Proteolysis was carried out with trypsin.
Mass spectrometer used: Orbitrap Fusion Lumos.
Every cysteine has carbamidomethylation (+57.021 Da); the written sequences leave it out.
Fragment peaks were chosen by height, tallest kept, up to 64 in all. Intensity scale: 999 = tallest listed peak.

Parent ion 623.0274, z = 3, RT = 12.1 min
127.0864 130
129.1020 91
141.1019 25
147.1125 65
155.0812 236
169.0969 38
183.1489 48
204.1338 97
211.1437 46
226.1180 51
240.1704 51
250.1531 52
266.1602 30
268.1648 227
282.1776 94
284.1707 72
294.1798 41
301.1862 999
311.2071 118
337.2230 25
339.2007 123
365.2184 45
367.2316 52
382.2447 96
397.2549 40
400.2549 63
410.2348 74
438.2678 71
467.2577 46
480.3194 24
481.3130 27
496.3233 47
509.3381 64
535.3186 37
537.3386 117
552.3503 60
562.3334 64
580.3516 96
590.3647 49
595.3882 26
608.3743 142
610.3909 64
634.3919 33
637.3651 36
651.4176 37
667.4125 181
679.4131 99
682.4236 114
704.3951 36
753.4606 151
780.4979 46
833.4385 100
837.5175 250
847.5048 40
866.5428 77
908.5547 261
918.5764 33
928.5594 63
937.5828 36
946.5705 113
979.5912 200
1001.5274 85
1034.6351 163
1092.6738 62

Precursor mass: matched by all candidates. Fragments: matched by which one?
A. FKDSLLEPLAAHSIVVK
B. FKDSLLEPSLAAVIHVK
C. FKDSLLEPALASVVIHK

C fits best. A count of matched b and y ions gives 7 for A, 7 for B and 13 for C.

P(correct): 99%
What each peak is: 129.1020 y1-H2O, 147.1125 y1, 266.1602 y2-H2O, 284.1707 y2, 397.2549 y3, 496.3233 y4, 595.3882 y5, 682.4236 y6, 704.3951 b6, 753.4606 y7, 833.4385 b7, 866.5428 y8, 937.5828 y9, 1001.5274 b9, 1034.6351 y10